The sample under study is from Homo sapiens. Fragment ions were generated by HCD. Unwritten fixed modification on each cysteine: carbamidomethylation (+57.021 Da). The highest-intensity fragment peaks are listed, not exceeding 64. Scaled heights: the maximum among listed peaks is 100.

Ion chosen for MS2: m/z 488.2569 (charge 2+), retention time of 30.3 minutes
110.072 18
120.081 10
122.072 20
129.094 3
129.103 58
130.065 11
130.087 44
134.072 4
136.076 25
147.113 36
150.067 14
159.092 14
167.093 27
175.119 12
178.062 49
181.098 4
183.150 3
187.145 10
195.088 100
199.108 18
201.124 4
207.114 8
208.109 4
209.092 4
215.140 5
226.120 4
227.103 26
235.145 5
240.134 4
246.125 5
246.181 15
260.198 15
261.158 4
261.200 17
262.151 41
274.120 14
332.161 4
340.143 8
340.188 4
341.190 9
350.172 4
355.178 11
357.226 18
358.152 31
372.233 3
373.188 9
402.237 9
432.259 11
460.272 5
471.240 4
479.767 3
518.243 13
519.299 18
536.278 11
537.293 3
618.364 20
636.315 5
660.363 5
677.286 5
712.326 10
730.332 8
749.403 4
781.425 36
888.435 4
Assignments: 110.072 [imm H], 129.103 [y1-H2O], 130.087 [y1-NH3], 136.076 [imm Y], 147.113 [y1], 159.092 [imm W], 167.093 [a2], 195.088 [b2], 246.125 [internal-SW-CO], 246.181 [y2], 274.120 [internal-SW], 332.161 [internal-YVS-H2O], 340.143 [b3-H2O], 350.172 [internal-YVS], 355.178 [internal-VSW-H2O], 358.152 [b3], 373.188 [internal-VSW], 432.259 [y3], 519.299 [y4], 618.364 [y5], 712.326 [b6-H2O], 730.332 [b6], 781.425 [y6]
Shortlist:
- GHYVSWVK [high, 99%]
Modifications: none; Formula: C47H66N12O11; Theoretical neutral mass: 974.4974 Da; Source protein: Ubiquitin carboxyl-terminal hydrolase 14 (USP14, P54578); Protein positions: 434-441; Neutral mass: 974.499 Da; Stretches of unproven order: G1-H2